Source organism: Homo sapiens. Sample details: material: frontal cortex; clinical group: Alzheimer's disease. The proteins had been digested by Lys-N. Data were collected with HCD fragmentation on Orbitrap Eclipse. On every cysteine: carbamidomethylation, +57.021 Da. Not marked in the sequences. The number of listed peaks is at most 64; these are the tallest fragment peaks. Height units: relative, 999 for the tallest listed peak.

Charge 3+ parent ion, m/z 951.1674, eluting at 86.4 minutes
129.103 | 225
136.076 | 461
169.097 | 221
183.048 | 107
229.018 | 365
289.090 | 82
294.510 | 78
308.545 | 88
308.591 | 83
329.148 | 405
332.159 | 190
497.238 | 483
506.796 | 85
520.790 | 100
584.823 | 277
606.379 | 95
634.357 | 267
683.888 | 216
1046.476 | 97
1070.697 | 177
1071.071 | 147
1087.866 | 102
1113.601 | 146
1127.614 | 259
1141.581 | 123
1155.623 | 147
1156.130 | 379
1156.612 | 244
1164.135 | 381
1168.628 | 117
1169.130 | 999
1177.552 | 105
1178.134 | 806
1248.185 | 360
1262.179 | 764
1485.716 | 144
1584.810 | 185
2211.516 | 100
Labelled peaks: 136.076 (imm(Y)); 169.097 (int. PA); 329.148 (y2); 332.159 (int. PAY); 497.238 (y4); 520.790 (b10^2+); 584.823 (b11^2+); 634.357 (b12^2+); 683.888 (b13^2+); 1071.071 (b20^2+); 1127.614 (b21^2+); 1168.628 (b11); 1169.130 (b22-H2O^2+); 1178.134 (b22^2+); 1262.179 (b24^2+); 1485.716 (y13); 1584.810 (y14)
Leading candidate: KNRPSSGSLIQVVTTEGRTELTPAYF
Confidence: fairly high
Modifications: none
Formula: C125H203N35O41
Monoisotopic mass: 2850.4876 Da
Precursor mass error: -2.5 ppm
Intensity explained: 63%
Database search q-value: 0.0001
Taxon: Homo sapiens
Neutral mass: 2850.480 Da
Residues whose order the peaks leave open: K1-I10, T14-E20, P23-A24, Y25-F26